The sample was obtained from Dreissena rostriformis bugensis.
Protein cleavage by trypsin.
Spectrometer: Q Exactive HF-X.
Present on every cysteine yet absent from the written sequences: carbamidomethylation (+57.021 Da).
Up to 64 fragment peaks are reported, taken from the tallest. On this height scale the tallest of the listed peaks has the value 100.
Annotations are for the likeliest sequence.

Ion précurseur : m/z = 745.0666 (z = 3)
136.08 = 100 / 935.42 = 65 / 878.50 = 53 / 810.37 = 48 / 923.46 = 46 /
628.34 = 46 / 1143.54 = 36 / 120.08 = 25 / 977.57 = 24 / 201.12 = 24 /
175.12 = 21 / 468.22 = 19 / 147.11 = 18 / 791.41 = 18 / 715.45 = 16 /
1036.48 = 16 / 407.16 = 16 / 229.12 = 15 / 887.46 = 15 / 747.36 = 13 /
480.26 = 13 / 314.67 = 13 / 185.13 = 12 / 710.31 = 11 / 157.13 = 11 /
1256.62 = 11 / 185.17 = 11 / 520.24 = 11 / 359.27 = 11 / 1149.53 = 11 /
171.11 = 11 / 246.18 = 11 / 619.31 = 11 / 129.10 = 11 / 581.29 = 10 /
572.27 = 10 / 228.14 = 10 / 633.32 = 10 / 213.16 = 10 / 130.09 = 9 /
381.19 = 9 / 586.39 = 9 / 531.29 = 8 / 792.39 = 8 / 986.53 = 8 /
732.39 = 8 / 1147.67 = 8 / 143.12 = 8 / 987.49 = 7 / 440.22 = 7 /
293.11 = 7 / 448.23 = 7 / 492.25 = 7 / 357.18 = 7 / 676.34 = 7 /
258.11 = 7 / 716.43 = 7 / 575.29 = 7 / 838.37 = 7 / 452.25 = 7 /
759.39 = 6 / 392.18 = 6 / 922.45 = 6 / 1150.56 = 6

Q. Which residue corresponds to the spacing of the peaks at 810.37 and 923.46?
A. Between the peaks lies a gap of 113.09, matching leucine or isoleucine (L/I), for which the residue mass is 113.08.

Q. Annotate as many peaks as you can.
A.
147.11	y1 +K
246.18	y2 +V
359.27	y3 +L
586.39	y5 +NI
878.50	y7 +YE
977.57	y8 +V
1147.67	y10 +GL
381.19	b4
480.26	b5 +V
810.37	b9
923.46	b10 +I
1143.54	b12 +YG
572.27	b12²⁺
1256.62	b13 +L
130.09	y1-NH3
986.53	y18-H2O²⁺
129.10	a2
143.12	int GL-CO
171.11	int GL
185.17	int LV-CO
201.12	int VT
213.16	int LV
228.14	int NI
229.12	int DI
293.11	int YE
357.18	int ENI
392.18	int DIY
407.16	int YEN
520.24	int YENI
136.08	Y immonium

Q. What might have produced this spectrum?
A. VGSHVTGGDIYGLVYENILVK, almost certain

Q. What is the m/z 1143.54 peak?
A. The peak at m/z 1143.54 is the ion b12, which here means the first 12 residues (VGSHVTGGDIYG), charge 1+.